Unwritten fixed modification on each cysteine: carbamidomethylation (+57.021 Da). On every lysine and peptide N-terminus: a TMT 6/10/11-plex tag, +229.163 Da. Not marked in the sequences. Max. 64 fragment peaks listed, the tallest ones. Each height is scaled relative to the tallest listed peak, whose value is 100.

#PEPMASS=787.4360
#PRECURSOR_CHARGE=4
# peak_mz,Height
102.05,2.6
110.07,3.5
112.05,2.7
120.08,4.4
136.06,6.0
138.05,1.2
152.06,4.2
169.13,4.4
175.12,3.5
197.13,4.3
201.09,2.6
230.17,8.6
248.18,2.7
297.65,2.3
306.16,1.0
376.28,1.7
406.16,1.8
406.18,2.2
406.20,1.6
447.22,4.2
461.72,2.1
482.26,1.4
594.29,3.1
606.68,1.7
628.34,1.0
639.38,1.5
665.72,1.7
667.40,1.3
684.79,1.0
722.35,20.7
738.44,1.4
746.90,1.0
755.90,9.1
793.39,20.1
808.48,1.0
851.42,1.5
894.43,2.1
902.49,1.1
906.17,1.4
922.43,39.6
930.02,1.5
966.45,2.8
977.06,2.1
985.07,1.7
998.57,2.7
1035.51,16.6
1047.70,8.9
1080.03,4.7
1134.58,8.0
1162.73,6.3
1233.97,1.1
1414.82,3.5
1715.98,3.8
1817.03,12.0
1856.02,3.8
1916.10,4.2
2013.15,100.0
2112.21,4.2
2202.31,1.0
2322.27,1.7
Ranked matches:
1. GCFQAEIVPVTTTVHDDKGTKR (0.99)
Explained intensity: 80% | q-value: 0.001 | From protein: 3-ketoacyl-CoA thiolase, peroxisomal (ACAA1, P09110) | Position in protein: 217-238 | Taxon: Homo sapiens
Fragment ions:
  102.05 imm E
  110.07 imm H
  120.08 imm F
  169.13 int. VP-CO
  175.12 y1
  197.13 int. VP
  201.09 int. AE
  230.17 cleaved tag
  447.22 b2
  594.29 b3
  639.38 y7++
  722.35 b4
  793.39 b5
  894.43 a6
  922.43 b6
  998.57 y14-NH3++
  1035.51 b7
  1047.70 y5
  1134.58 b8
  1162.73 y6
  1414.82 y8
  1715.98 y11
  1817.03 y12
  1916.10 y13
  2013.15 y14
  2112.21 y15

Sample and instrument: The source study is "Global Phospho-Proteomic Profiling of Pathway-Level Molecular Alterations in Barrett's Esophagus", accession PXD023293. The sample was obtained from Homo sapiens. The sample: material: esophageal biopsy; multiplexed: Barrett's esophagus, paired adjacent normal and non-Barrett's control biopsies. The protease used was trypsin. Analysis was carried out on Q Exactive HF-X. Peaks come from MaxQuant's processed lists, in which most multiply charged fragments are given as 1+.